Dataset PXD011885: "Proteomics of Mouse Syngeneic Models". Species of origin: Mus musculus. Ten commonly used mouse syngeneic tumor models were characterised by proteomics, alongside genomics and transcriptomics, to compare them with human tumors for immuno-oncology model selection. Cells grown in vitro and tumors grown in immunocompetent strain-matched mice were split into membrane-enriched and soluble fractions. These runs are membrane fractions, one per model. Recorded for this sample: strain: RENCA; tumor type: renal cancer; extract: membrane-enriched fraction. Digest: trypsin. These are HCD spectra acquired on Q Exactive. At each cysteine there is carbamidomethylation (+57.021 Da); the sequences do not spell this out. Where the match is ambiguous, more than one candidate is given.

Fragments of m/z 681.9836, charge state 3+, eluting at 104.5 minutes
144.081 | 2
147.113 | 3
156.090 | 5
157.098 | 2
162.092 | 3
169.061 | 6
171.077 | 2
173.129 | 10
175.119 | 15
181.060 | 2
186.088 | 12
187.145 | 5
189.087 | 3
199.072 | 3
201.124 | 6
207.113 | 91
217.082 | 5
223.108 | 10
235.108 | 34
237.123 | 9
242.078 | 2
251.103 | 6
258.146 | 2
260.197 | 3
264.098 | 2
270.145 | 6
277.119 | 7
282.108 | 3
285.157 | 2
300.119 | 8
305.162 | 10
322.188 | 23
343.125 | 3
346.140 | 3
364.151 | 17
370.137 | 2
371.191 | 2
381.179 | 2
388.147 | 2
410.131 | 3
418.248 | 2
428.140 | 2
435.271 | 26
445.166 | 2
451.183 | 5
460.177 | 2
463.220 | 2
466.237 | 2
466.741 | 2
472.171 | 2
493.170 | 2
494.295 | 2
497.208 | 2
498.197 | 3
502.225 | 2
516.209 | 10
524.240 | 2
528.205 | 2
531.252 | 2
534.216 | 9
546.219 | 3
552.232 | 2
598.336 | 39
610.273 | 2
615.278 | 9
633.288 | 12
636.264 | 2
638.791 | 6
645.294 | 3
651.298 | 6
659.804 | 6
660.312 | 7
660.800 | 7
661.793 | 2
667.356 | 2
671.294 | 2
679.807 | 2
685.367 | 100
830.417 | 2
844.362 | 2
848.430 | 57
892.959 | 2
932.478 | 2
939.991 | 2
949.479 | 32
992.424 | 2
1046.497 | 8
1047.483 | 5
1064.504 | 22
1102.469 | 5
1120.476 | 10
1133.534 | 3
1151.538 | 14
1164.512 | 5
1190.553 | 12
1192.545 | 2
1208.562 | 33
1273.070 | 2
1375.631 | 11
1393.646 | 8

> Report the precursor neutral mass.
2042.929 Da, the result of (m/z minus 1.00728) times 3.

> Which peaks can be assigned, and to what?
157.098 [internal-VG], 171.077 [internal-ST-H2O], 173.129 [internal-TV-CO], 175.119 [y1+], 186.088 [internal-GQ], 189.087 [internal-ST], 199.072 [internal-ES-H2O], 201.124 [internal-TV], 207.113 [a2+], 217.082 [internal-ES], 223.108 [internal-YS-CO], 235.108 [b2+], 251.103 [internal-YS], 258.146 [internal-TVG], 277.119 [internal-FE], 285.157 [internal-VGQ], 305.162 [y2-NH3+], 322.188 [y2+], 346.140 [b3-H2O+], 364.151 [b3+], 388.147 [internal-QGSD], 418.248 [y3-NH3+], 435.271 [y3+], 451.183 [b4+], 466.237 [y7-H2O++], 466.741 [y7-H2O++ isotope], 524.240 [y8-NH3++], 534.216 [b5-H2O+], 552.232 [b5+], 598.336 [y4+], 633.288 [b6-H2O+], 651.298 [b6+], 659.804 [y11-H2O++], 667.356 [y5-H2O+], 685.367 [y5+], 830.417 [y6-H2O+], 848.430 [y6+], 949.479 [y7+], 1046.497 [y8-H2O+], 1047.483 [y8-NH3+], 1064.504 [y8+], 1133.534 [y9-H2O+], 1151.538 [y9+], 1190.553 [y10-H2O+], 1208.562 [y10+], 1375.631 [y12-H2O+], 1393.646 [y12+]

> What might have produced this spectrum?
SFESTVGQGSDTYSYIFR (prob. 0.99)

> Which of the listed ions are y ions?
y1, y2, y3, y4, y5, y6, y7, y8, y9, y10 and y12.

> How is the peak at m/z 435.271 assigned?
m/z 435.271 is due to y3+, that is, the last 3 residues (IFR), charge 1+.

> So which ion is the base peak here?
The identity of the m/z 685.367 peak is y5+: the last 5 residues (SYIFR), charge 1+.

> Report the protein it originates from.
Cation-dependent mannose-6-phosphate receptor (M6pr, P24668), residues 60 to 77.